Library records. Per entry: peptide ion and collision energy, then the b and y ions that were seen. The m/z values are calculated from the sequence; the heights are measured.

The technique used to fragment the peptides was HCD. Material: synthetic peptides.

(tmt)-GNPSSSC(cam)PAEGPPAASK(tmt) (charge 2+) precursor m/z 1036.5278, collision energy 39
{287.19, 26} b1
{376.28, 46} y1
{401.23, 100} b2
{463.31, 54} y2
{498.29, 13} b3
{534.34, 42} y3
{577.32, 2} y10^2+
{585.32, 28} b4
{605.38, 7} y4
{672.35, 28} b5
{702.43, 35} y5
{759.38, 29} b6
{799.49, 84} y6
{836.41, 4} y15^2+
{856.51, 88} y7
{919.41, 54} b7
{985.55, 19} y8
{1016.47, 3} b8
{1056.59, 7} y9
{1087.50, 18} b9
{1153.64, 48} y10
{1216.55, 32} b10
{1273.57, 27} b11
{1313.67, 8} y11
{1370.62, 3} b12
{1400.70, 5} y12
{1487.74, 4} y13
{1538.71, 3} b14
{1609.75, 2} b15
{1671.82, 5} y15

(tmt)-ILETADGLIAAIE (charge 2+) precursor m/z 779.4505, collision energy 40
{148.06, 18} y1
{261.14, 17} y2
{343.25, 18} b1
{456.34, 11} b2
{585.38, 23} b3
{686.43, 20} b4
{757.47, 35} b5
{872.49, 28} b6
{929.51, 100} b7
{1042.60, 79} b8
{1155.68, 10} b9
{1226.72, 7} b10

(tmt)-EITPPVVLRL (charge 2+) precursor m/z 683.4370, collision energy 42
{288.20, 14} y2
{359.21, 93} b1
{472.30, 45} b2
{573.34, 100} b3
{617.89, 18} b9^2+
{696.48, 8} y6
{793.53, 50} y7
{866.52, 38} b6
{894.58, 40} y8
{965.59, 14} b7
{1007.66, 26} y9

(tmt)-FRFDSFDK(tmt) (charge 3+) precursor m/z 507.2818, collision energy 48
{267.17, 58} b2^2+
{340.71, 6} b3^2+
{376.28, 100} y1
{377.24, 36} b1
{398.22, 80} b4^2+
{441.74, 6} b5^2+
{491.30, 64} y2
{533.34, 4} b2
{572.78, 12} b7^2+
{638.37, 6} y3
{680.41, 2} b3
{725.40, 12} y4
{795.44, 8} b4
{840.43, 4} y5
{1144.56, 2} b7

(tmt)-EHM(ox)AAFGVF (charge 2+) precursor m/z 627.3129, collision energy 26
{166.09, 3} y1
{265.15, 3} y2
{357.68, 16} b4^2+
{393.19, 32} b5^2+
{466.73, 17} b6^2+
{469.24, 3} y4
{495.24, 100} b7^2+
{544.77, 18} b8^2+
{643.31, 3} b3
{714.34, 5} b4
{785.38, 13} b5
{932.45, 5} b6
{989.47, 9} b7
{1088.54, 2} b8

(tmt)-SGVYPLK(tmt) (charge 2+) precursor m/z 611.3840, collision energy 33
{317.20, 19} b1
{374.22, 19} b2
{376.28, 49} y1
{473.29, 66} b3
{489.36, 7} y2
{586.41, 100} y3
{636.36, 76} b4
{749.48, 48} y4
{846.49, 11} b6
{848.54, 5} y5
{905.57, 15} y6

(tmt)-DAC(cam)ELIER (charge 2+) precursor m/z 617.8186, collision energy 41
{175.12, 100} y1
{304.16, 11} y2
{345.20, 32} b1
{416.23, 20} b2
{417.25, 10} y3
{530.33, 20} y4
{576.26, 36} b3
{659.37, 4} y5
{705.31, 93} b4
{818.39, 33} b5
{819.40, 17} y6
{890.44, 31} y7
{931.48, 4} b6

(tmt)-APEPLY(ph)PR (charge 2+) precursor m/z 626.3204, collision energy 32
{175.12, 9} y1
{272.17, 21} y2
{301.21, 100} b1
{363.17, 2} y5^2+
{398.26, 2} b2
{476.22, 5} y7^2+
{515.20, 4} y3
{527.30, 51} b3
{624.36, 2} b4
{725.34, 55} y5
{737.44, 14} b5
{951.43, 78} y7
{980.47, 19} b6

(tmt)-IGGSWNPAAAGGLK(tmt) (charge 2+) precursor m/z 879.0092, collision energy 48
{343.25, 100} b1
{376.28, 95} y1
{400.28, 62} b2
{457.30, 69} b3
{489.36, 17} y2
{544.33, 92} b4
{546.38, 19} y3
{603.40, 32} y4
{674.44, 23} y5
{730.41, 21} b5
{745.48, 14} y6
{844.45, 59} b6
{913.57, 13} y8
{941.50, 7} b7
{1012.54, 6} b8
{1083.58, 2} b9

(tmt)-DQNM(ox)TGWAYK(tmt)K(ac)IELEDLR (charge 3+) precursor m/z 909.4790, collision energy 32
{175.12, 9} y1
{288.20, 100} y2
{345.20, 10} b1
{403.23, 4} y3
{473.26, 3} b2
{532.27, 1} y4
{587.30, 3} b3
{645.36, 6} y5
{707.93, 3} y9^2+
{774.40, 4} y6
{789.46, 3} y10^2+
{824.98, 4} y11^2+
{835.42, 4} b10^2+
{892.40, 2} b6
{918.02, 1} y12^2+
{920.48, 5} b11^2+
{946.53, 8} y13^2+
{977.02, 3} b12^2+
{997.05, 2} y14^2+
{1041.54, 5} b13^2+
{1057.59, 3} y8
{1098.08, 2} b14^2+
{1149.52, 1} b8
{1162.60, 2} b15^2+
{1220.12, 22} b16^2+
{1276.66, 1} b17^2+

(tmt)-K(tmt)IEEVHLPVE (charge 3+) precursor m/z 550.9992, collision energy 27
{148.06, 1} y1
{247.13, 4} y2
{344.18, 50} y3
{415.28, 1} b3^2+
{457.27, 5} y4
{479.80, 7} b4^2+
{529.34, 18} b5^2+
{597.87, 100} b6^2+
{654.41, 73} b7^2+
{1057.67, 2} b5